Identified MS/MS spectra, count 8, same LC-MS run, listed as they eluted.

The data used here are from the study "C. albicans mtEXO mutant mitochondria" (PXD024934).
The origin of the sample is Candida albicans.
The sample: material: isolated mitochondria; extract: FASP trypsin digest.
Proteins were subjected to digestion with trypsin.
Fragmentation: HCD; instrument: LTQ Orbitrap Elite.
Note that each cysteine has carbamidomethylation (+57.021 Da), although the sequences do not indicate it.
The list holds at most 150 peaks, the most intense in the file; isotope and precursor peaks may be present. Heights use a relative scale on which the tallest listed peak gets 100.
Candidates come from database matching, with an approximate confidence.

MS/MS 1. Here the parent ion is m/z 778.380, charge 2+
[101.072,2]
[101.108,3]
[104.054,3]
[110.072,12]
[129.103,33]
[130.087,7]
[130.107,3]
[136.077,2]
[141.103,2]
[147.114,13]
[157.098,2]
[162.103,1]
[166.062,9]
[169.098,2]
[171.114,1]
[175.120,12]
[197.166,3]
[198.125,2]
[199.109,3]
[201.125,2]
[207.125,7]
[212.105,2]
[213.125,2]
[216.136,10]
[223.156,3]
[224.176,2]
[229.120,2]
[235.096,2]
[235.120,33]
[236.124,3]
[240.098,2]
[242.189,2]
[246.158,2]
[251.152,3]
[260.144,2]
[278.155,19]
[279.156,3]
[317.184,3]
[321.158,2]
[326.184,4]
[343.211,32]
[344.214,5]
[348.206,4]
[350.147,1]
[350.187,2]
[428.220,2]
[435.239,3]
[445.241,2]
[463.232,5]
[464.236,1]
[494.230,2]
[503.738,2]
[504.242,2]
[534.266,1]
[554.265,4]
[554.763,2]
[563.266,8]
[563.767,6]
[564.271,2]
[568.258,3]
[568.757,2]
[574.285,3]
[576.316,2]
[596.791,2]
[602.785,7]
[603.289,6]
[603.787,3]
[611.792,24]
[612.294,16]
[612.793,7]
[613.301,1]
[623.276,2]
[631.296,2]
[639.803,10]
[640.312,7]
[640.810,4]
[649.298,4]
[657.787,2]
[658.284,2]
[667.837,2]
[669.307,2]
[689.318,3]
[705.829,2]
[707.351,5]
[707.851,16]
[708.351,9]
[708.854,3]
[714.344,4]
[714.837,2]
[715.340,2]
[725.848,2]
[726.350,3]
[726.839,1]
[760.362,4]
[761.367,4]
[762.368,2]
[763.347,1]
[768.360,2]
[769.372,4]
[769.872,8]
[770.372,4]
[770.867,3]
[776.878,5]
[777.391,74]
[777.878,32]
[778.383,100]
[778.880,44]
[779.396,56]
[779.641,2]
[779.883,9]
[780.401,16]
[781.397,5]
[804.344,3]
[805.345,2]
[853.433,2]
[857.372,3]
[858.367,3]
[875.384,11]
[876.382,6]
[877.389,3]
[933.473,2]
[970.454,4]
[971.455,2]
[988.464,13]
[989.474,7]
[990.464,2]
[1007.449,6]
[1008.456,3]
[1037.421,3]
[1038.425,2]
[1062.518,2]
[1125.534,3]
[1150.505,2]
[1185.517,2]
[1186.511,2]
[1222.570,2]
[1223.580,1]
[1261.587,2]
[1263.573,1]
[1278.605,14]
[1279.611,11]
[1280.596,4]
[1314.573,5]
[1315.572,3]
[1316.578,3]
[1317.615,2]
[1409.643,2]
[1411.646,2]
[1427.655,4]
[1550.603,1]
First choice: KIEQYRDETDMK [99%]
Explained intensity: 33%; Protein: Uncharacterized protein (CUB1, Q5APB5)
Peak assignments:
imm(Q): 101.072
a1: 101.108
imm(M): 104.054
y1-H2O: 129.103
y1-NH3: 130.087
y1-H2O isotope: 130.107
imm(Y): 136.077
y1: 147.114
b2-H2O: 224.176
b2: 242.189
y2-H2O: 260.144
y2: 278.155
y2 isotope: 279.156
y4: 494.230
y5: 623.276
b10-NH3^2: 631.296
b10^2: 639.803
y10^2: 657.787
y10^2 isotope: 658.284
y11-NH3^2: 705.829
precursor-H2O^2: 769.372
precursor-NH3^2: 769.872
precursor-NH3^2 isotope: 770.372
precursor-NH3^2 2nd isotope: 770.867
precursor^2: 778.383
precursor^2 isotope: 778.880
b7: 933.473
b8: 1062.518
y9: 1185.517
y9 isotope: 1186.511
b10-NH3: 1261.587
b10: 1278.605
b10 isotope: 1279.611
y10: 1314.573
y10 isotope: 1315.572
y10 2nd isotope: 1316.578
b11: 1409.643
y11: 1427.655

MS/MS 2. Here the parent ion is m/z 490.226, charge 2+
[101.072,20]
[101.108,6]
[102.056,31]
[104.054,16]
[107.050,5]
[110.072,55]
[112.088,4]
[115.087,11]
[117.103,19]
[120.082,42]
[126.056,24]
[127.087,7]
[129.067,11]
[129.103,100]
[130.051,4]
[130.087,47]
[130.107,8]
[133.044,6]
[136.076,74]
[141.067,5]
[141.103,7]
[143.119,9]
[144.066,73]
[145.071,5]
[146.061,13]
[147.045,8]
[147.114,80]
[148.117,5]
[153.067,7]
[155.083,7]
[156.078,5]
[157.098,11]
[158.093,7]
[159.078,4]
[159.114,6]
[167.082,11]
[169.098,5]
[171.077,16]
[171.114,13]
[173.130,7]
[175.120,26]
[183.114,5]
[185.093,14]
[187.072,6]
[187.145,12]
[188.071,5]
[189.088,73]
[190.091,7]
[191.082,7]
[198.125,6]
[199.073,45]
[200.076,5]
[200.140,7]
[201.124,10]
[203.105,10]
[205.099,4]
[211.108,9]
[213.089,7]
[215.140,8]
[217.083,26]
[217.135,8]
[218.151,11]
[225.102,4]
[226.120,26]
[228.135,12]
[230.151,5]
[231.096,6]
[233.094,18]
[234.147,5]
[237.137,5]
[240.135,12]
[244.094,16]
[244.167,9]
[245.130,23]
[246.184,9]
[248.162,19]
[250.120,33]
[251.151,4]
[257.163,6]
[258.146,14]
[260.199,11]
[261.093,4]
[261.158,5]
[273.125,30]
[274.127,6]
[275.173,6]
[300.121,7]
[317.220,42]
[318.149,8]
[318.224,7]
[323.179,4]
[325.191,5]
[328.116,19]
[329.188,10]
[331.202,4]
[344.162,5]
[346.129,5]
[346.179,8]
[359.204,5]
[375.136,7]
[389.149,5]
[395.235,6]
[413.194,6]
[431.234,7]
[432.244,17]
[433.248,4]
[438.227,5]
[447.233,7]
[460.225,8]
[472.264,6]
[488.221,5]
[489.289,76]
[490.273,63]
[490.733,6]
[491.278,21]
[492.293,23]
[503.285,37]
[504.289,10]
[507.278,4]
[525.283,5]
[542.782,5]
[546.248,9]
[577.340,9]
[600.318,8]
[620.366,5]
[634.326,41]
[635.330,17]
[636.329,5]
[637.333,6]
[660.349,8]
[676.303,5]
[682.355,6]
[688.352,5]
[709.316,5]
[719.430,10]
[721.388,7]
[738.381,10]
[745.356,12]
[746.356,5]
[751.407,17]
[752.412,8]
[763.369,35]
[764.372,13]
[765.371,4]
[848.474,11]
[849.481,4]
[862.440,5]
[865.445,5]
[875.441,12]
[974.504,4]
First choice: DTEMADGLK [99%]
Explained intensity: 35%; Protein: RNA-binding GTPase (CAALFM_C406210CA, A0A1D8PMJ1)
Peak assignments:
imm(K): 101.108
imm(E): 102.056
imm(M): 104.054
y1-H2O: 129.103
y1-NH3: 130.087
y1-H2O isotope: 130.107
y1: 147.114
y1 isotope: 148.117
a2: 189.088
a2 isotope: 190.091
b2-H2O: 199.073
b2-H2O isotope: 200.076
b2: 217.083
internal ADG: 244.094
y2: 260.199
y3: 317.220
y3 isotope: 318.224
b3-H2O: 328.116
b3: 346.129
internal MADG: 375.136
y4: 432.244
y4 isotope: 433.248
y5: 503.285
y5 isotope: 504.289
y6: 634.326
y6 isotope: 635.330
y6 2nd isotope: 636.329
y7-H2O: 745.356
y7-H2O isotope: 746.356
y7: 763.369
y7 isotope: 764.372
y7 2nd isotope: 765.371

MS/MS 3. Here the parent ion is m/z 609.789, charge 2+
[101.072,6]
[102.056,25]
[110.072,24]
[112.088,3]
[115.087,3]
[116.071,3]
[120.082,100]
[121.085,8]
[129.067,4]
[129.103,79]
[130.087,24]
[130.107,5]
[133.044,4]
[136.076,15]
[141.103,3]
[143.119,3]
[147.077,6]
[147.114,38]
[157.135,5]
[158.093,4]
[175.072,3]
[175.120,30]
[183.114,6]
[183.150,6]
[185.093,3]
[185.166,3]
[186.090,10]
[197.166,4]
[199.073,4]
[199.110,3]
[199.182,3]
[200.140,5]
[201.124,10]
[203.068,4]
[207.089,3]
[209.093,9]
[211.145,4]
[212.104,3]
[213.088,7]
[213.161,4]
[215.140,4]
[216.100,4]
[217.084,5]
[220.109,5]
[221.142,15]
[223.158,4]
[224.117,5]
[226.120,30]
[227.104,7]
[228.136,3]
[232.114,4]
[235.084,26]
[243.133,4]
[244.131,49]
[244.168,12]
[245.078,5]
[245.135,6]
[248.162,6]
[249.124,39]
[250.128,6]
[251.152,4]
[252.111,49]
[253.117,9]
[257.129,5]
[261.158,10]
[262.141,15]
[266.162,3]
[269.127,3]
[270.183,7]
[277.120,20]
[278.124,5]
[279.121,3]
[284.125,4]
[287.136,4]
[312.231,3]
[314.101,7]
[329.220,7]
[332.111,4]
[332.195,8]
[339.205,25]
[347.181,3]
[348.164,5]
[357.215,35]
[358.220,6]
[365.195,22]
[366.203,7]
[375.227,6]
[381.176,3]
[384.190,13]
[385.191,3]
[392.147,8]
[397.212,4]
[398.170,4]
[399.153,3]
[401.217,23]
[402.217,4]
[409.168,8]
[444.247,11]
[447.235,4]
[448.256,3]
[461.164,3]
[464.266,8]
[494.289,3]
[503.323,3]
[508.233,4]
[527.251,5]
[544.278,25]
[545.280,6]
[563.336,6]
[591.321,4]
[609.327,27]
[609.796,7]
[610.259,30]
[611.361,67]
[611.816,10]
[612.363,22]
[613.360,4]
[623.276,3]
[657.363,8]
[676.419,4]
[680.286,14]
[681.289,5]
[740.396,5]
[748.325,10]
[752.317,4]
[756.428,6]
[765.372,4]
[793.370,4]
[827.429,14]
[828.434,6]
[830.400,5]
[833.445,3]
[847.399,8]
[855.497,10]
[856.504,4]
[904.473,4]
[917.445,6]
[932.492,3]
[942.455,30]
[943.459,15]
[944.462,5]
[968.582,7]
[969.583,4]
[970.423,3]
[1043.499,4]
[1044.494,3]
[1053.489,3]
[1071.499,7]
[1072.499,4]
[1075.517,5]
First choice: FEDSEPIPER [99%]
Explained intensity: 26%; Protein: Cytochrome c oxidase assembly protein COX20, mitochondrial (CAALFM_C702480WA, Q5AH72)
Peak assignments:
imm(E): 102.056
imm(R-NH3): 112.088
imm(F): 120.082
imm(F) isotope: 121.085
y1-NH3: 158.093
y1: 175.120
a2: 249.124
a2 isotope: 250.128
b2: 277.120
b2 isotope: 278.124
y2-NH3: 287.136
internal EDS-H2O: 314.101
internal EDS: 332.111
y3-NH3: 384.190
y3-NH3 isotope: 385.191
b3: 392.147
y3: 401.217
y3 isotope: 402.217
b4-H2O: 461.164
y9-H2O^2: 527.251
y6: 740.396
y7: 827.429
y7 isotope: 828.434
y8: 942.455
y8 isotope: 943.459
y8 2nd isotope: 944.462
y9-H2O: 1053.489
y9: 1071.499
y9 isotope: 1072.499

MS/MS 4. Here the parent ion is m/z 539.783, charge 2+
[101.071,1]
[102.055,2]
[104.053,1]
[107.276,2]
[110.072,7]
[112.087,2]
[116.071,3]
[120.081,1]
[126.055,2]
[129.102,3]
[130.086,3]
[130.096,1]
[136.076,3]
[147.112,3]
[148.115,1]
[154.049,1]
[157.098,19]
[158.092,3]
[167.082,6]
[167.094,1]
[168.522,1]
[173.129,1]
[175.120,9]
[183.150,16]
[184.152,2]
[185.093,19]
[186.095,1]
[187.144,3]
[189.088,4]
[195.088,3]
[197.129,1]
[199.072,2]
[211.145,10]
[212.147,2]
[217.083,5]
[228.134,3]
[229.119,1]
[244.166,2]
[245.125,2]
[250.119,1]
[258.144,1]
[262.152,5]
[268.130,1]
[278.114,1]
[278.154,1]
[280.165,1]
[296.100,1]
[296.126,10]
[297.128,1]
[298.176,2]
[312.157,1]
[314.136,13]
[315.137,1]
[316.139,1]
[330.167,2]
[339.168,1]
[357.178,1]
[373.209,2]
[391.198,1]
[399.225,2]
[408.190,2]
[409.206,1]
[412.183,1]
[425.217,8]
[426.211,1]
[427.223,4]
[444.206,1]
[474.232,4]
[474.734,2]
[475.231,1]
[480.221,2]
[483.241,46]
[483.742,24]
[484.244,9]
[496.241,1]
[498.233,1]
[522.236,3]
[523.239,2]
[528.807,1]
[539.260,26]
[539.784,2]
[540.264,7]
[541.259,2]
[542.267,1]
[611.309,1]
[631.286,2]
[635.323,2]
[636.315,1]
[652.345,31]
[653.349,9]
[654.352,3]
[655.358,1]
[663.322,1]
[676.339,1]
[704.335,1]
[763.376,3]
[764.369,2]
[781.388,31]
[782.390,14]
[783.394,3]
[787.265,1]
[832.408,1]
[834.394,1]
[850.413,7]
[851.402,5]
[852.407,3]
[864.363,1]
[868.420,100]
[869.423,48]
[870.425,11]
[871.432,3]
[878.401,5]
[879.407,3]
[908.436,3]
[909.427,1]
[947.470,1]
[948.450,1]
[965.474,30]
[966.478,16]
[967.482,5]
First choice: LPSELNYSR [99%]
Explained intensity: 84%; Protein: Cytochrome b-c1 complex subunit 7, mitochondrial (QCR7, Q5ABS1)
Peak assignments:
imm(E): 102.055
imm(R-NH3): 112.087
imm(Y): 136.076
internal PS-CO: 157.098
y1-NH3: 158.092
internal PS-H2O: 167.082
y1: 175.120
a2: 183.150
a2 isotope: 184.152
internal PS: 185.093
internal PS isotope: 186.095
internal SE-CO: 189.088
internal SE-H2O: 199.072
b2: 211.145
b2 isotope: 212.147
internal SE: 217.083
internal LN: 228.134
y2-NH3: 245.125
internal NY-CO: 250.119
y2: 262.152
internal NY: 278.114
b3-H2O: 280.165
internal PSE-H2O: 296.126
internal PSE-H2O isotope: 297.128
b3: 298.176
internal SEL-H2O: 312.157
internal PSE: 314.136
internal PSE isotope: 315.137
internal PSE 2nd isotope: 316.139
internal SEL: 330.167
internal ELN-H2O: 339.168
internal ELN: 357.178
y6^2: 391.198
a4: 399.225
y3-NH3: 408.190
b4-H2O: 409.206
y3: 425.217
b4: 427.223
y8-H2O^2: 474.232
y8-H2O^2 isotope: 474.734
y8^2: 483.241
y8^2 isotope: 483.742
y8^2 2nd isotope: 484.244
y4-NH3: 522.236
y4-NH3 isotope: 523.239
precursor^2: 539.784
y5-NH3: 635.323
y5: 652.345
y5 isotope: 653.349
y5 2nd isotope: 654.352
y5 3rd isotope: 655.358
y6-H2O: 763.376
y6-NH3: 764.369
y6: 781.388
y6 isotope: 782.390
y6 2nd isotope: 783.394
y7-H2O: 850.413
y7-NH3: 851.402
y7-NH3 isotope: 852.407
y7: 868.420
y7 isotope: 869.423
y7 2nd isotope: 870.425
y7 3rd isotope: 871.432
y8-H2O: 947.470
y8-NH3: 948.450
y8: 965.474
y8 isotope: 966.478
y8 2nd isotope: 967.482

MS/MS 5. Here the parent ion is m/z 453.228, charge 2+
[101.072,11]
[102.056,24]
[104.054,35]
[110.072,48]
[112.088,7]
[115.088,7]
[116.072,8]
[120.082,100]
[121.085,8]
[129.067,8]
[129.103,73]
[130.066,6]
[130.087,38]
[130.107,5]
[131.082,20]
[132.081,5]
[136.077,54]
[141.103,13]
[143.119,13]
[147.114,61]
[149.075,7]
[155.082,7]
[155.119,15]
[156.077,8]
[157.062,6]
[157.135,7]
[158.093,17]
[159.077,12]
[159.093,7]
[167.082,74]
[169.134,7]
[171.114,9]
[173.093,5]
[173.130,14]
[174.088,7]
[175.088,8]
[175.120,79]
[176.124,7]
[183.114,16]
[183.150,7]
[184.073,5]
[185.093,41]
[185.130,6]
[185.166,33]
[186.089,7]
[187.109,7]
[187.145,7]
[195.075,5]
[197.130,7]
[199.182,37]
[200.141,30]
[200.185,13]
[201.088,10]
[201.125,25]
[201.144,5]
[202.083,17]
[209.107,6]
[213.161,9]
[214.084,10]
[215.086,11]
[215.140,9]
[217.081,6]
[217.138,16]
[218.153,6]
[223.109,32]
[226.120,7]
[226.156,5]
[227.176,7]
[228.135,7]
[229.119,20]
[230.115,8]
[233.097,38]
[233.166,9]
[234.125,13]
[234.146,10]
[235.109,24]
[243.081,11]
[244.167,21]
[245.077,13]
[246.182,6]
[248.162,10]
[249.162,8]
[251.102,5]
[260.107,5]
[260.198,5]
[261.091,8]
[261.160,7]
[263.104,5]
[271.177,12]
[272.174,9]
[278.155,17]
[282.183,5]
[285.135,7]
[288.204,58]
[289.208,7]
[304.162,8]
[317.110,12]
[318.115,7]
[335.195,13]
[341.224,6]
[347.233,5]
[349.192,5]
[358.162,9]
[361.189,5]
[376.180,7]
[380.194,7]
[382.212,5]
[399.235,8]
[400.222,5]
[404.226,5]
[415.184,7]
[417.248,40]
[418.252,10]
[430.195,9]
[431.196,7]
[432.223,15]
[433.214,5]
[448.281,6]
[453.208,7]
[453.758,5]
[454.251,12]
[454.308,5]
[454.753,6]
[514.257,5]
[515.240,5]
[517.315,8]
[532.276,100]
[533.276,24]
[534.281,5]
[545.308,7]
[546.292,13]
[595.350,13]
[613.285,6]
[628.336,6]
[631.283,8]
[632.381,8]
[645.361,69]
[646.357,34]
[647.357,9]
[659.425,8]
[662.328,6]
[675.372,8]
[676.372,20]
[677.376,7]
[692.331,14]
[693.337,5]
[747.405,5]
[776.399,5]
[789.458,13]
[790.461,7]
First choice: EMIDEIR [99%]
Explained intensity: 26%; Protein: Hsp70 family ATPase (SSQ1, A0A1D8PRH1)
Peak assignments:
a1: 102.056
imm(M): 104.054
imm(R-NH3): 112.088
y1-NH3: 158.093
y1: 175.120
y1 isotope: 176.124
a2: 233.097
b2-H2O: 243.081
b2: 261.091
y2-NH3: 271.177
y2: 288.204
y2 isotope: 289.208
internal IDE: 358.162
y6-NH3^2: 380.194
y3-H2O: 399.235
y3-NH3: 400.222
y3: 417.248
y3 isotope: 418.252
y4: 532.276
y4 isotope: 533.276
y4 2nd isotope: 534.281
y5-NH3: 628.336
y5: 645.361
y6: 776.399

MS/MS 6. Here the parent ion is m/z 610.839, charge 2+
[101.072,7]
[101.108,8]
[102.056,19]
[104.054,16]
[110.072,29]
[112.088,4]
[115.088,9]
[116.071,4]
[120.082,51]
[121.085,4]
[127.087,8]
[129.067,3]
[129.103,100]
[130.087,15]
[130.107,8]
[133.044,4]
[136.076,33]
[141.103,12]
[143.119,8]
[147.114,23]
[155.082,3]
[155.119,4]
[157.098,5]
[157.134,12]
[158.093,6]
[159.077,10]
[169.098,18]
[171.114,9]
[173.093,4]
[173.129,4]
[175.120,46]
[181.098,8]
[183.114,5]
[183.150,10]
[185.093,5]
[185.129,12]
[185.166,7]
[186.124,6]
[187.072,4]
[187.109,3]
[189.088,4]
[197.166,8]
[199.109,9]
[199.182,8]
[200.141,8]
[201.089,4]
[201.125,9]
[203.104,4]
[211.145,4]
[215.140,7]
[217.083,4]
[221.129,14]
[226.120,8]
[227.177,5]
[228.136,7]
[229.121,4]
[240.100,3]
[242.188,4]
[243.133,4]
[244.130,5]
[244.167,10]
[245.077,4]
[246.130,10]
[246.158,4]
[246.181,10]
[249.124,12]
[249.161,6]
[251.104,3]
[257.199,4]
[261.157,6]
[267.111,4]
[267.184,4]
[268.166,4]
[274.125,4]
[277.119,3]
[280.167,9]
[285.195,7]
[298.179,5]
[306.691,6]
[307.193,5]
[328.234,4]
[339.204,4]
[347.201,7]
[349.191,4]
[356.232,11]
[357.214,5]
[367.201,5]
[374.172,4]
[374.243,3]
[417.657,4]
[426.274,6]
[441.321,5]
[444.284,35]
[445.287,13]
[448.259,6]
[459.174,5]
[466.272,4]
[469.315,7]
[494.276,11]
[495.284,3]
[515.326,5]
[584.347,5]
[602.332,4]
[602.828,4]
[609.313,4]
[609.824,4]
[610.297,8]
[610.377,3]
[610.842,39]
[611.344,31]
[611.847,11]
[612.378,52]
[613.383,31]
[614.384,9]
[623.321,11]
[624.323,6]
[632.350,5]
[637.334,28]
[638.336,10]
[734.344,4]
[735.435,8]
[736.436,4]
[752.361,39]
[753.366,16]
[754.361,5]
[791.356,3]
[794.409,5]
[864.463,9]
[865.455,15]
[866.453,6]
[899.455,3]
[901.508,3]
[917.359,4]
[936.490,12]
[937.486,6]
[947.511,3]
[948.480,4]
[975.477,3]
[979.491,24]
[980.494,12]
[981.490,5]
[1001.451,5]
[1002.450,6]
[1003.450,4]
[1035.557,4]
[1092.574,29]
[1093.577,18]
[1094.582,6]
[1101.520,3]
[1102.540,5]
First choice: KLDEGLNLYR [90%]
Explained intensity: 21%; Protein: glutamate-5-semialdehyde dehydrogenase (PRO2, Q5ADR2)
Peak assignments:
a1: 101.108
imm(E): 102.056
imm(R-NH3): 112.088
imm(Y): 136.076
y1-NH3: 158.093
y1: 175.120
b2: 242.188
b3-H2O: 339.204
b3: 357.214
precursor^2: 610.842
precursor^2 isotope: 611.344
precursor^2 2nd isotope: 611.847
y7: 864.463
y8: 979.491
y8 isotope: 980.494
y8 2nd isotope: 981.490
y9: 1092.574
y9 isotope: 1093.577
y9 2nd isotope: 1094.582

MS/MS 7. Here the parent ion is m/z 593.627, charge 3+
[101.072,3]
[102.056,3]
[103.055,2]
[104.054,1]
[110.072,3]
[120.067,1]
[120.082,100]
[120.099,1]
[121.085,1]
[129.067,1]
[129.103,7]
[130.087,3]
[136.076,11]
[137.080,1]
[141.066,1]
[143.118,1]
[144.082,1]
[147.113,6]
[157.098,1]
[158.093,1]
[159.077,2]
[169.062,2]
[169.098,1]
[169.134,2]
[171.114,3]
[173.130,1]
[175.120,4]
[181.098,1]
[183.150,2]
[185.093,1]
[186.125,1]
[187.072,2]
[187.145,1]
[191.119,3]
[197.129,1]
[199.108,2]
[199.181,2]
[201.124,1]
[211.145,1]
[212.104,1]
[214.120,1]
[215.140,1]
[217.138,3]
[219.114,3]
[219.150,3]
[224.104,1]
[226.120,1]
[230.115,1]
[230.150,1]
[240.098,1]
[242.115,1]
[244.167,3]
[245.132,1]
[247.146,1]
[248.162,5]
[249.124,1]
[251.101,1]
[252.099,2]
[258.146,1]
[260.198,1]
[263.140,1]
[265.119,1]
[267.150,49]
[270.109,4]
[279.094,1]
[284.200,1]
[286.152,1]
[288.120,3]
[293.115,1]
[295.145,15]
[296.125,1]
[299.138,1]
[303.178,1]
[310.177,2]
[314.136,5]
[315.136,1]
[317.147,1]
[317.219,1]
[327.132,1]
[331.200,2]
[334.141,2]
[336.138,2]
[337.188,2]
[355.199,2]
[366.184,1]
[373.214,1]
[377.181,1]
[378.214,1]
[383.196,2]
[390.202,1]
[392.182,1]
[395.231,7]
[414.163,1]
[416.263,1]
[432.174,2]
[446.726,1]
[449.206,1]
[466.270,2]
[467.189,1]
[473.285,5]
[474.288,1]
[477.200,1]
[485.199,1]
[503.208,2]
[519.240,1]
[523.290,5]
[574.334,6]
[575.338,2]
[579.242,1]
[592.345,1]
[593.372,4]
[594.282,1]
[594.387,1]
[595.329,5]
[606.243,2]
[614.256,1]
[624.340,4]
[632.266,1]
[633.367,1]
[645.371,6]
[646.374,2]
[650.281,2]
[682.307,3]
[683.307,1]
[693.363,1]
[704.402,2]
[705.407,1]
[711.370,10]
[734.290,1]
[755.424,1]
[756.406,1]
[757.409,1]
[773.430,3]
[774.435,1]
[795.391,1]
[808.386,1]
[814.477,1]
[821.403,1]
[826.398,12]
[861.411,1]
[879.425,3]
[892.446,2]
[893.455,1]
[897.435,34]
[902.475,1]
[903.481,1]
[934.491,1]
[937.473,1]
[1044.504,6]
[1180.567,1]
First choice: EGTIPTDYEQATGLQR [90%]
Explained intensity: 15%; Protein: Cytochrome c oxidase subunit 4, mitochondrial (COX4, Q5ALV5)
Peak assignments:
imm(Q): 101.072
a1: 102.056
imm(Y): 136.076
imm(Y) isotope: 137.080
y1-NH3: 158.093
a2: 159.077
b2-H2O: 169.062
y1: 175.120
b2: 187.072
b3-H2O: 270.109
y2-NH3: 286.152
b3: 288.120
y2: 303.178
y7-H2O^2: 378.214
b4-H2O: 383.196
y3: 416.263
y4: 473.285
y4 isotope: 474.288
y5: 574.334
y5 isotope: 575.338
y6: 645.371
y6 isotope: 646.374
y7-H2O: 755.424
y7-NH3: 756.406
y7-NH3 isotope: 757.409
y7: 773.430
y7 isotope: 774.435
y8: 902.475
y8 isotope: 903.481
y10: 1180.567
Apparently also in the isolation window: KLDYLAPSPIYENEK (3+, m/z 593.98): y1 147.113, y3 390.202, y4 519.240, b5 633.367, y5 682.307, b6 704.402, y6 795.391, y7 892.446

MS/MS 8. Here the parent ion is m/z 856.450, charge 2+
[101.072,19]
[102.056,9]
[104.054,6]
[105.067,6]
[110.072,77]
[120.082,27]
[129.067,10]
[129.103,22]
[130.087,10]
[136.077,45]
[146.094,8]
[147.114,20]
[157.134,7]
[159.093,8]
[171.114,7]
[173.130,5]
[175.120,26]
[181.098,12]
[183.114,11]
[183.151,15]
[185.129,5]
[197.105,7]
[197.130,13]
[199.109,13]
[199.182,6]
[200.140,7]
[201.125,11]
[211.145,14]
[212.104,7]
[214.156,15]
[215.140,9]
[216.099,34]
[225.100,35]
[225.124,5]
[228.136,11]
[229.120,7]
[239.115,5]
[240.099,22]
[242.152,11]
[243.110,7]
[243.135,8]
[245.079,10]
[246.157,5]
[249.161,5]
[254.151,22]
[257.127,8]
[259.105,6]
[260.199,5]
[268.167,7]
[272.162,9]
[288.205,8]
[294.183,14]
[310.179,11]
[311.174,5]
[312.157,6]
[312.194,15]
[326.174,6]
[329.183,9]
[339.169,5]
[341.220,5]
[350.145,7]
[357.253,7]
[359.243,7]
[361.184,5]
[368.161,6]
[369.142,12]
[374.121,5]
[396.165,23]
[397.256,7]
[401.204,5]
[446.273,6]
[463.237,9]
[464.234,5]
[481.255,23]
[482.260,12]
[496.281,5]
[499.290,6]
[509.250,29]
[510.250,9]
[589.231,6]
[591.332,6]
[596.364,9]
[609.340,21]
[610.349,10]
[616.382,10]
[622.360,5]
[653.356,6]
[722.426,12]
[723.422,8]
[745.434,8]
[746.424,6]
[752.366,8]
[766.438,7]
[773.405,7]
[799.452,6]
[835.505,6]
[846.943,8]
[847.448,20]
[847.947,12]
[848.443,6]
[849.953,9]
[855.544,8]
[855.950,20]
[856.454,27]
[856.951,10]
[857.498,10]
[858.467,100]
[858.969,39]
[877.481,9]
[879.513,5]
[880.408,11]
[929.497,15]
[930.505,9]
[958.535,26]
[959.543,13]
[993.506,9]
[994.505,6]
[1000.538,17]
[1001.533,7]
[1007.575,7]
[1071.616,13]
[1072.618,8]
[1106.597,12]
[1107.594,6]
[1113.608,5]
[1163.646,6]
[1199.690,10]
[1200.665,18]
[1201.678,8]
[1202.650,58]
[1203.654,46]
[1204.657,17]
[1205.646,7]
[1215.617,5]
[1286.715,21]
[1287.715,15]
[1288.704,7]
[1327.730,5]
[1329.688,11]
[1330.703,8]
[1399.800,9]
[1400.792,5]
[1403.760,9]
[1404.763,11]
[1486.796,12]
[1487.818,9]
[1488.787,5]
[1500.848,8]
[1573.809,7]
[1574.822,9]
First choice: QQEYGVQILTELYK [85%] or HSGNIPLDEIFEIAR with an M+1 precursor [10%]
Explained intensity: 16%; Protein: Mitochondrial fission 1 protein (FIS1, Q5AFF7)
Peak assignments (top candidate):
a1: 101.072
imm(E): 102.056
y1-H2O: 129.103
y1-NH3: 130.087
imm(Y): 136.077
y1: 147.114
b2-H2O: 239.115
b2-NH3: 240.099
b2: 257.127
y2: 310.179
b3-H2O: 368.161
b3-NH3: 369.142
b5-NH3: 589.231
y5: 653.356
y6: 766.438
precursor-H2O^2: 847.448
precursor-H2O^2 isotope: 847.947
precursor-H2O^2 2nd isotope: 848.443
precursor^2: 856.454
precursor^2 isotope: 856.951
y7: 879.513
y8: 1007.575
Apparently also in the isolation window: LPTLSQINVEGISALR (2+, m/z 855.99): y1 175.120, b2 211.145, y2 288.205, b3 312.194, y3 359.243, y4 446.273, y6 616.382, y9 958.535, y10 1071.616, y12 1286.715, y13 1399.800, y14 1500.848